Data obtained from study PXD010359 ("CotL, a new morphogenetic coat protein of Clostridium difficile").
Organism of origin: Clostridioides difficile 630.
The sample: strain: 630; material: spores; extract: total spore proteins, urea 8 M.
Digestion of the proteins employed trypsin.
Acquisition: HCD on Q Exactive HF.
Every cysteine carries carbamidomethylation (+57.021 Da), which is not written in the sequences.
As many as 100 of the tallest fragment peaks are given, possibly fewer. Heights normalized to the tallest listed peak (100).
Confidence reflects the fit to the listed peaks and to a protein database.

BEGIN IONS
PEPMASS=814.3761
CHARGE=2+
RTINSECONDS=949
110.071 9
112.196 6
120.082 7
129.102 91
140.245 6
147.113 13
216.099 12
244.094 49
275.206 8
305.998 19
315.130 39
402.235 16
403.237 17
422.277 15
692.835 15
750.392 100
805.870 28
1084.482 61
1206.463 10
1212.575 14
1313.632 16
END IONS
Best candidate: NEATKSDETDDFKK
ID confidence: 99%
Monoisotopic mass: 1626.7373 Da; Precursor mass error: +0.2 ppm; Matched intensity: 67%; Bonds covered: 7 of 13; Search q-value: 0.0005; From protein: MBL fold metallo-hydrolase (CD630_33480, Q180J3); Protein positions: 85-98; Protein's organism: Clostridioides difficile; Measured neutral mass: 1626.738 Da; Residues whose order the peaks leave open: N1-E2, S6-D11
Identified fragments: 120.082 = F immonium, 129.102 = y1-H2O, 147.113 = y1, 216.099 = a2, 244.094 = b2, 275.206 = y2, 315.130 = b3, 422.277 = y3, 692.835 = y12++, 805.870 = p-NH3++, 1084.482 = y9, 1212.575 = y10, 1313.632 = y11